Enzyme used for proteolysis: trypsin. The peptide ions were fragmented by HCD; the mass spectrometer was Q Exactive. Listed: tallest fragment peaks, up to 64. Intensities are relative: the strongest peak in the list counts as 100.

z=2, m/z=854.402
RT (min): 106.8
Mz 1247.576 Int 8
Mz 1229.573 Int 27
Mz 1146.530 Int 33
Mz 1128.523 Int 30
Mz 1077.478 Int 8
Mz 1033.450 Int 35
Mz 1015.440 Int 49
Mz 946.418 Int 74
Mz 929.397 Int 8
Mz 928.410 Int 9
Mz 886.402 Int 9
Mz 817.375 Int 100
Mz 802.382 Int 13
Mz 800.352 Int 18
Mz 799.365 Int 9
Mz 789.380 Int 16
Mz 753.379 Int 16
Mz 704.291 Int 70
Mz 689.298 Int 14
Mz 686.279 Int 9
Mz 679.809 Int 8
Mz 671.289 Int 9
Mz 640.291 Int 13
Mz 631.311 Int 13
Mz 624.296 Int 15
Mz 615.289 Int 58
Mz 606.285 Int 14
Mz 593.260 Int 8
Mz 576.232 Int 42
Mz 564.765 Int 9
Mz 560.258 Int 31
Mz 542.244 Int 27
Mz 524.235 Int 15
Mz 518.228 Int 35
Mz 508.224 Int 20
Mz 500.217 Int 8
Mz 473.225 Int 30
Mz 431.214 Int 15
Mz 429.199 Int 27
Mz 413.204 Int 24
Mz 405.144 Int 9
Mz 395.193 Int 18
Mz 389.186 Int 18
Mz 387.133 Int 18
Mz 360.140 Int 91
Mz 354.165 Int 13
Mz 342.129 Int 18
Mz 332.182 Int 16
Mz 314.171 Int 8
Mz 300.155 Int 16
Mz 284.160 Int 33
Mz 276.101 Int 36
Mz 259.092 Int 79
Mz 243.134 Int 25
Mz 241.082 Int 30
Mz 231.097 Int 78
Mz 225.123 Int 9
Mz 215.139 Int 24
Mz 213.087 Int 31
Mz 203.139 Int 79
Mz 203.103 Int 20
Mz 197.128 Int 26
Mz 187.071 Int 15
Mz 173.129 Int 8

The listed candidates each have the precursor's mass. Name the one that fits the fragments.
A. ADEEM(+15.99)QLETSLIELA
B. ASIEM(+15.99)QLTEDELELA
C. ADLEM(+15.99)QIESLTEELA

Candidate C.

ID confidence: 0.99
Peak labels: b2 (187.071), LT-H2O internal (197.128), TE-CO internal (203.103), y2 (203.139), TE-H2O internal (213.087), LT internal (215.139), LE-H2O internal (225.123), TE internal (231.097), EE-H2O internal (241.082), LE internal (243.134), EE internal (259.092), M(+15.99)Q internal (276.101), b3 (300.155), y3-H2O (314.171), y3 (332.182), TEE-H2O internal (342.129), TEE internal (360.140), EM(+15.99)Q-H2O internal (387.133), M(+15.99)QI internal (389.186), EM(+15.99)Q internal (405.144), b4 (429.199), ESLT internal (431.214), LTEE internal (473.225), LEM(+15.99)Q internal (518.228), b5 (576.232), b6-CH4SO (640.291), b6-H2O (686.279), b6 (704.291), b7-CH4SO (753.379), a7 (789.380), b7-H2O (799.365), b7-NH3 (800.352), b7 (817.375), b8-H2O (928.410), b8-NH3 (929.397), b8 (946.418), b9-H2O (1015.440), b9 (1033.450), b10-H2O (1128.523), b10 (1146.530), b11-H2O (1229.573), b11 (1247.576)